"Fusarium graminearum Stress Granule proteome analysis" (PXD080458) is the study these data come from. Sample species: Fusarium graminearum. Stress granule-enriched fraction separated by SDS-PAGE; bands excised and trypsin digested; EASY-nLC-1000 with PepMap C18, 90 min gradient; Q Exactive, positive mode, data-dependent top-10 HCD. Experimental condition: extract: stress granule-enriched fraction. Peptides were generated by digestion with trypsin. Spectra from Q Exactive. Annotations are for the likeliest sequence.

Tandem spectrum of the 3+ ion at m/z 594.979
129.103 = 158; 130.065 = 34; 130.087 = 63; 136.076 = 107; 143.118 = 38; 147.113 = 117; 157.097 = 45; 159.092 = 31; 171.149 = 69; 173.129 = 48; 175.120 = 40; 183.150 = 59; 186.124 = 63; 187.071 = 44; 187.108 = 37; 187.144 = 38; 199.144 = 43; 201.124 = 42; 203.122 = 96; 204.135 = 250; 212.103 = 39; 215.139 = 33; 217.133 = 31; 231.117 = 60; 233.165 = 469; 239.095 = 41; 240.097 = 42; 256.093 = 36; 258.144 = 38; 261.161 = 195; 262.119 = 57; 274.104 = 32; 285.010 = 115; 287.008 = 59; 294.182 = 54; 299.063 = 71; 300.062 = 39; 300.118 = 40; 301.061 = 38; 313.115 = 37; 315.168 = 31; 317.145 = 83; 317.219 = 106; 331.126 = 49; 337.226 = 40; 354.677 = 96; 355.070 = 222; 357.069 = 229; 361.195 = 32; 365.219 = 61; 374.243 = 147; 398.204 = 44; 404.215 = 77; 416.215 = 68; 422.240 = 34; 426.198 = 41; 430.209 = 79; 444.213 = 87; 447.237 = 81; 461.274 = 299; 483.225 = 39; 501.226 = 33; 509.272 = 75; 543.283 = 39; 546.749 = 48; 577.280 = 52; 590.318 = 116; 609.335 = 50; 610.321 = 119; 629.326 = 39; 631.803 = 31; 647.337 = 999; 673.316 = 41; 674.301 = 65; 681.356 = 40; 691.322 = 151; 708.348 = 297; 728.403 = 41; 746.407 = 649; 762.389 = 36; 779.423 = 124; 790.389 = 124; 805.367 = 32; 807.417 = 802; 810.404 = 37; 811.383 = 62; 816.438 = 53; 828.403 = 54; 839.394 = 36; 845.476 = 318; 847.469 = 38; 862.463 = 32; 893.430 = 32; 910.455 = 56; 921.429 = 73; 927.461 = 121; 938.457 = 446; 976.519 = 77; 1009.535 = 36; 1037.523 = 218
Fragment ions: 129.103 (y1-H2O); 130.087 (y1-NH3); 147.113 (y1); 157.097 (internal-VG); 171.149 (internal-VV-CO); 186.124 (b2); 187.071 (internal-GE); 187.108 (y2-NH3); 199.144 (internal-VV); 203.122 (internal-VM-CO); 204.135 (y2); 231.117 (internal-VM); 256.093 (internal-GES-H2O); 258.144 (internal-SGL); 262.119 (internal-FN); 274.104 (internal-GES); 315.168 (y7-H2O++); 317.219 (y3); 331.126 (internal-GESG); 354.677 (b6++); 374.243 (y4); 404.215 (b7++); 430.209 (b4-NH3); 447.237 (b4); 461.274 (y5); 577.280 (b5-NH3); 590.318 (y6); 629.326 (y7-H2O); 647.337 (y7); 691.322 (b6-NH3); 708.348 (b6); 728.403 (y8-H2O); 746.407 (y8); 779.423 (a7); 807.417 (b7); 810.404 (b16-NH3++); 845.476 (y9); 921.429 (b8-NH3); 938.457 (b8); 976.519 (y10); 1009.535 (a9); 1037.523 (b9)
Match: KGFNFNVMVVGESGLGK
Confidence: 0.99
Mods: none; Formula: C80H127N21O23S; Matched intensity: 63%; Bonds covered: 13 of 16; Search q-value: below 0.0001; Measured neutral mass: 1781.915 Da; Stretches of unproven order: K1-G2, F3-N4, F5-N6